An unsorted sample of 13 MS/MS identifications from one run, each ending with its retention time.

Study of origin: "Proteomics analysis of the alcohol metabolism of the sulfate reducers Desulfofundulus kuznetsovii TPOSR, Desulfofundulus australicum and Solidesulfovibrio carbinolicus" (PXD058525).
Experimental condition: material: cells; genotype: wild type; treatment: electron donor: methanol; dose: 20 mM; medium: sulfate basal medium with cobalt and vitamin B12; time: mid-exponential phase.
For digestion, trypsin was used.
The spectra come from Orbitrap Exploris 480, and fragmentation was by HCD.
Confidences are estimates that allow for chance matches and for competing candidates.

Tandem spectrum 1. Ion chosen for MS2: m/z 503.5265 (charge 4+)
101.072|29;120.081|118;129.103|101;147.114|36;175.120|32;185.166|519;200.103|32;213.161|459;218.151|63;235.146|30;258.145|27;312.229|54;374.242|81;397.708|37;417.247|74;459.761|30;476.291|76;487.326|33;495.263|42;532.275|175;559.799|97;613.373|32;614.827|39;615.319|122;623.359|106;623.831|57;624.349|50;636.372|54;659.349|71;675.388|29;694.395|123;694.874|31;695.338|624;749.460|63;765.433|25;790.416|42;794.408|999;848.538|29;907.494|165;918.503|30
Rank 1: KYLAFAAQAEKDGMIGVAK (prob. 0.99)
Ions assigned: y1 147.114; y2 218.151; y4 374.242; y5 487.326; y7 675.388; y8 790.416; y9 918.503; y9 2+ 459.761; y11 2+ 559.799; y12 2+ 623.831; y13 2+ 659.349; y14 2+ 694.874; b4 476.291; b5 623.359; b6 694.395; b7 765.433; y1-H2O 129.103; y12-H2O 2+ 614.827; y12-NH3 2+ 615.319; internal-YLAF 495.263; Imm-Q 101.072; Imm-F 120.081
Another precursor seems to contribute: VLVYDLER, charge 2, m/z 503.79; its peaks: y1 175.120; b2 213.161; b3 312.229; y3 417.247; y4 532.275; y5 695.338; y6 794.408; y7 907.494
Eluted at 26.9 min

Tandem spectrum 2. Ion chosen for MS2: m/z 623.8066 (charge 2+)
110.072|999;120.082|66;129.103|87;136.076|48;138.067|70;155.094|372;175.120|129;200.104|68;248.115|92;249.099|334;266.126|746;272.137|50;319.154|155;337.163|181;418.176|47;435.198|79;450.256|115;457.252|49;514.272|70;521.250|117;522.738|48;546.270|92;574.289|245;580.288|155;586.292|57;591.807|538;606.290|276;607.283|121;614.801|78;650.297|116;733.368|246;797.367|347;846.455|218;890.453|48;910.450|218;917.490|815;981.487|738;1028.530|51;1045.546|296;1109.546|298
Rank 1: HQAIFEAM[Oxidation]AGR (prob. 0.99)
Ions assigned: y1 175.120; y5 521.250; y6 650.297; y7 797.367; y8 910.450; y9 981.487; y10 1109.546; b2 266.126; b3 337.163; y5-CH4SO 457.252; y7-CH4SO 733.368; y8-CH4SO 846.455; y9-CH4SO 917.490; y10-CH4SO 1045.546; y10-H2O 2+ 546.270; b2-H2O 248.115; b2-NH3 249.099; b3-H2O 319.154; b5-NH3 580.288; prec-CH4SO 2+ 591.807; prec-H2O 2+ 614.801; internal-QA 200.104; Imm-H 110.072; Imm-F 120.082
Eluted at 14.9 min

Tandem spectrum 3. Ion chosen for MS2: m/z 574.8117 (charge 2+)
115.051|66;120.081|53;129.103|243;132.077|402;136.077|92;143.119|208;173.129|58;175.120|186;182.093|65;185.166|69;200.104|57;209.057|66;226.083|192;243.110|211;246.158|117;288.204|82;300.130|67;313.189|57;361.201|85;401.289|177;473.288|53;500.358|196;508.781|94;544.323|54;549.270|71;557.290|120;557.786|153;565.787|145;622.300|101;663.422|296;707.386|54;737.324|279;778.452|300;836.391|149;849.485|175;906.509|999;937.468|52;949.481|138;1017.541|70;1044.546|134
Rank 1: NQGADYVILR (prob. 0.99)
Ions assigned: y1 175.120; y2 288.204; y3 401.289; y4 500.358; y5 663.422; y6 778.452; y7 849.485; y8 906.509; b2 243.110; b3 300.130; y9-NH3 1017.541; y9-H2O 2+ 508.781; b2-NH3 226.083; Imm-Y 136.077
Another precursor seems to contribute: QALVDFNDAR, charge 2, m/z 574.79; its peaks: b2 200.104; y2 246.158; b3 313.189; y5 622.300; y6 737.324; y7 836.391; y8 949.481
Eluted at 25.0 min

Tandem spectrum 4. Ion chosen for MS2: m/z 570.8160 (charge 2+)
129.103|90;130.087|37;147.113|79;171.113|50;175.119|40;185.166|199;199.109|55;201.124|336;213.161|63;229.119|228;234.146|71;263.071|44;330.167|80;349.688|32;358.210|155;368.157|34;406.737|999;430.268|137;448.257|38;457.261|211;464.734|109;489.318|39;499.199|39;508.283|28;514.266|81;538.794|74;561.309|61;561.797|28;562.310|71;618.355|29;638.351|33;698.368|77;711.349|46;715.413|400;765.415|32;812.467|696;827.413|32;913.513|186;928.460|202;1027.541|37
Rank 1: IVTEHMPVSK (prob. 0.90)
Ions assigned: y1 147.113; y2 234.146; y4 430.268; y5 561.309; y6 698.368; y6 2+ 349.688; y7 827.413; y8 928.460; y8 2+ 464.734; y9 2+ 514.266; b2 213.161; b6 711.349; y1-H2O 129.103; y1-NH3 130.087; a2 185.166; internal-TEH 368.157; internal-TEHM 499.199
Another precursor seems to contribute: DITPPESVKR, charge 2, m/z 571.32; its peaks: y1 175.119; b2 229.119; b3 330.167; y4 489.318; y6 715.413; y7 812.467; y8 913.513
Eluted at 13.5 min

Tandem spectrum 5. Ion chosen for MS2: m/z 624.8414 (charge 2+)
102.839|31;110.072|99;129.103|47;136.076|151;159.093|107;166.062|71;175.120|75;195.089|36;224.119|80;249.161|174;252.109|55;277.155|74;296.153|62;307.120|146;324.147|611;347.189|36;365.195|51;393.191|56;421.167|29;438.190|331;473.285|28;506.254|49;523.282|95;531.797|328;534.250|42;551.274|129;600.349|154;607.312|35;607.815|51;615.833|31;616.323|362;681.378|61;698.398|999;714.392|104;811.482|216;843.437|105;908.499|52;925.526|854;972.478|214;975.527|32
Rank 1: WHNIPQGQLR (prob. 0.99)
Ions assigned: y1 175.120; y4 473.285; y6 698.398; y7 811.482; y8 925.526; y9 2+ 531.797; b2 324.147; b3 438.190; b4 551.274; y8-NH3 908.499; y9-NH3 2+ 523.282; b3-NH3 421.167; b4-NH3 534.250; a2 296.153; prec-H2O 2+ 615.833; prec-NH3 2+ 616.323; internal-HN 252.109; internal-HNI 365.195; Imm-H 110.072; Imm-W 159.093
Another precursor seems to contribute: YLEENPTQVR, charge 2, m/z 624.81; its peaks: b2 277.155; y5 600.349; y6 714.392; y7 843.437; y8 972.478
Eluted at 17.7 min

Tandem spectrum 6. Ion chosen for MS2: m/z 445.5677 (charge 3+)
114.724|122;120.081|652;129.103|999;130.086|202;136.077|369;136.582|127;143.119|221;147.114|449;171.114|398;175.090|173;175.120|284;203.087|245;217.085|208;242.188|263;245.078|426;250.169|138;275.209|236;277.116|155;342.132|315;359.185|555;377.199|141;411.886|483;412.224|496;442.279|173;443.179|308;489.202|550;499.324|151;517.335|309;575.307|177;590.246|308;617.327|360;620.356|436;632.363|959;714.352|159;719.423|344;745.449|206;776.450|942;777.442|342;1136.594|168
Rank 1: TPDEFIDELKK (prob. 0.99)
Ions assigned: y1 147.114; y2 275.209; y4 517.335; y5 632.363; y6 745.449; y9 1136.594; y10 2+ 617.327; y10 3+ 411.886; b4 443.179; b5 590.246; y1-H2O 129.103; y1-NH3 130.086; y4-H2O 499.324; y4-H2O 2+ 250.169; a2 171.114; internal-PDE 342.132; internal-PDEF 489.202; Imm-F 120.081; y10 3+ 13C 412.224
Eluted at 27.3 min

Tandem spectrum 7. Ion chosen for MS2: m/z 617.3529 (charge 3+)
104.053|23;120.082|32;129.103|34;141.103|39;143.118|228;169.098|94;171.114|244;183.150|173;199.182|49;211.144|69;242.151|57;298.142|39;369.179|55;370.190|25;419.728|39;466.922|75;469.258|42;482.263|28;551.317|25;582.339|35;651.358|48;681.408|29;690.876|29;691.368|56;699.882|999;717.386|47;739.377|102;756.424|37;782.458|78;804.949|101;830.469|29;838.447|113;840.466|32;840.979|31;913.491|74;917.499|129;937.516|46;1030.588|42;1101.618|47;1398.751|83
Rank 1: GLAPIPAEALSLNKNWR (prob. 0.99)
Ions assigned: y5 717.386; y6 830.469; y7 917.499; y8 1030.588; y9 1101.618; y9 2+ 551.317; y11 2+ 651.358; y12 1398.751; y12 2+ 699.882; y13 2+ 756.424; y14 2+ 804.949; y15 2+ 840.466; b2 171.114; b3 242.151; y12-H2O 2+ 690.876; y12-NH3 2+ 691.368; a2 143.118; internal-AP-CO 141.103; internal-AP 169.098; internal-PI-CO 183.150; internal-PI 211.144; internal-PAE 298.142; internal-PAEA 369.179; internal-PAEAL 482.263
Another precursor seems to contribute: EGRPAVEVVMTVLHAGGK, charge 3, m/z 617.34; its peaks: y6 582.339; y7 681.408; b7 739.377; y8 782.458; b8 838.447; y9 913.491; b9 937.516
Eluted at 33.8 min

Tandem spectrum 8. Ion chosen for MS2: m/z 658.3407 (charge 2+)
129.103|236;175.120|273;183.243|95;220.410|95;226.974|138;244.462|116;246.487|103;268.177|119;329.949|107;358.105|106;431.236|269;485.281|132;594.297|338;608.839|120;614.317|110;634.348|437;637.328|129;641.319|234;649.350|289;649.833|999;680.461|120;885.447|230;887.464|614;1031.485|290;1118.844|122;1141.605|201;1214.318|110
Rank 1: KRAEEAAEAANR (prob. 0.99)
Ions assigned: y1 175.120; y4 431.236; y10 1031.485; y11 2+ 594.297; b4 485.281; b5 614.317; b8 885.447; b2-NH3 268.177; prec-H2O 2+ 649.350; prec-NH3 2+ 649.833
Eluted at 6.9 min

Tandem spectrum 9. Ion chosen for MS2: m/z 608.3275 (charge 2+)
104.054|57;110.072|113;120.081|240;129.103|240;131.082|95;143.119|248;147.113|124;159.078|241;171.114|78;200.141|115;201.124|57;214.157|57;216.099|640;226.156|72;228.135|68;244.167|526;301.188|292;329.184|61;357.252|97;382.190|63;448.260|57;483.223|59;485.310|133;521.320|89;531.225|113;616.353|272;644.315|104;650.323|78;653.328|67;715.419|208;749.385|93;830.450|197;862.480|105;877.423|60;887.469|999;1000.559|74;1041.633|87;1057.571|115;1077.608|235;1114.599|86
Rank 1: TGGLGDVMGALPK (prob. 0.99)
Ions assigned: y1 147.113; y2 244.167; y3 357.252; y5 485.310; y6 616.353; y7 715.419; y8 830.450; y9 887.469; y10 1000.559; y11 1057.571; y12 1114.599; b2 159.078; b3 216.099; b4 329.184; y1-H2O 129.103; y2-H2O 226.156; b6-H2O 483.223; a2 131.082; a4 301.188; internal-GL-CO 143.119; internal-GL 171.114; internal-GGL 228.135; Imm-M 104.054
Eluted at 31.9 min

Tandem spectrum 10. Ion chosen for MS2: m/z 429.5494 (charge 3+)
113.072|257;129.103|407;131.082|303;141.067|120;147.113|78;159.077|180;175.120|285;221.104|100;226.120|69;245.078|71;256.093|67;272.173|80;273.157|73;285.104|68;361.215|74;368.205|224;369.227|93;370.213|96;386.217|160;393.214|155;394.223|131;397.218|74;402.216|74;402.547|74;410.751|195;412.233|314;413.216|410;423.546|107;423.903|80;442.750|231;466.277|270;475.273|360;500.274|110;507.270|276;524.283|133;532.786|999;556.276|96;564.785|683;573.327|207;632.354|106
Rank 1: GTDEVM[Oxidation]AVHRR (prob. 0.99)
Ions assigned: y1 175.120; y6 2+ 393.214; y7 2+ 442.750; y8 2+ 507.270; y9 2+ 564.785; b2 159.077; y6-CH4SO 2+ 361.215; y7-CH4SO 2+ 410.751; y8-CH4SO 2+ 475.273; y9-CH4SO 2+ 532.786; y9-NH3 2+ 556.276; b2-H2O 141.067; b3-H2O 256.093; a2 131.082; prec-H2O 3+ 423.546
Eluted at 7.9 min

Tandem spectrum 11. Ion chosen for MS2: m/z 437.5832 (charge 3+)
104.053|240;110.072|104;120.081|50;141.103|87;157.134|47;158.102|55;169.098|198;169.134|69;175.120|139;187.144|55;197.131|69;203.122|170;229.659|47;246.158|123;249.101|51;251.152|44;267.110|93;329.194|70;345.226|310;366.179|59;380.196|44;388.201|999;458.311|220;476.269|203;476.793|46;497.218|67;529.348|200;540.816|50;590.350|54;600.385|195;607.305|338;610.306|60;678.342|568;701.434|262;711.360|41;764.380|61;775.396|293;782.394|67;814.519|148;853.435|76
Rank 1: MVEHLTAALVAR (prob. 0.99)
Ions assigned: y1 175.120; y2 246.158; y3 345.226; y4 458.311; y4 2+ 229.659; y5 529.348; y6 600.385; y7 701.434; y8 814.519; y10 2+ 540.816; y11 2+ 590.350; b4 497.218; b5 610.306; b6 711.360; b7 782.394; b8 853.435; b7-H2O 764.380; a2 203.122; internal-EH-H2O 249.101; internal-HL 251.152; internal-EH 267.110; internal-VEH 366.179; internal-EHL 380.196; Imm-M 104.053; Imm-H 110.072
Another precursor seems to contribute: VPAMFGPR, charge 2, m/z 437.74; its peaks: b2 197.131; y3 329.194; y5 607.305; y6 678.342; y7 775.396
Eluted at 23.4 min

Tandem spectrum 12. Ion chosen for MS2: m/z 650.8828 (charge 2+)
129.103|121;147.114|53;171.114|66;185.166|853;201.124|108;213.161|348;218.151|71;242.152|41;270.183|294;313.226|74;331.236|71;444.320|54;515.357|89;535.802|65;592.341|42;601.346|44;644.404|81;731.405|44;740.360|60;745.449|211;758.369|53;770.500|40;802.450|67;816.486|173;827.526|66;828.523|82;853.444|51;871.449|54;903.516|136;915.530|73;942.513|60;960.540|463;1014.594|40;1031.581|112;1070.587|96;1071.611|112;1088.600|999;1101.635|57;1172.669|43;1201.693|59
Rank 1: VLGAGSATEALLAK (prob. 0.99)
Ions assigned: y1 147.114; y2 218.151; y3 331.236; y4 444.320; y5 515.357; y6 644.404; y7 745.449; y8 816.486; y9 903.516; y10 960.540; y11 1031.581; y12 1088.600; y13 1201.693; y13 2+ 601.346; b2 213.161; b3 270.183; y1-H2O 129.103; y2-NH3 201.124; y3-H2O 313.226; y12-H2O 1070.587; y12-H2O 2+ 535.802; y13-H2O 2+ 592.341; a2 185.166; internal-LG 171.114; internal-LGA 242.152
Eluted at 27.7 min

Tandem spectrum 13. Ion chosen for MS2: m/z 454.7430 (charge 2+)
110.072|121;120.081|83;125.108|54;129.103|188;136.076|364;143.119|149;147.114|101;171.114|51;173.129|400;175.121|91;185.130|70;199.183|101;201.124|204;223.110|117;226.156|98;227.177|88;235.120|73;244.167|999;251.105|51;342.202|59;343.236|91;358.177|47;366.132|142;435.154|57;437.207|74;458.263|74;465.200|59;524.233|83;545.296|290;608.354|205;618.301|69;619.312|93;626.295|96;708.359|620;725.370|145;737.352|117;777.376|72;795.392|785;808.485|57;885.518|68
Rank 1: LSYSDVPK (prob. 0.99)
Ions assigned: y1 147.114; y2 244.167; y3 343.236; y4 458.263; y5 545.296; y6 708.359; y7 795.392; b2 201.124; y1-H2O 129.103; y2-H2O 226.156; y7-H2O 777.376; a2 173.129; internal-SY-CO 223.110; internal-SY 251.105; internal-YSD 366.132; internal-YSDV 465.200; Imm-Y 136.076
Eluted at 18.8 min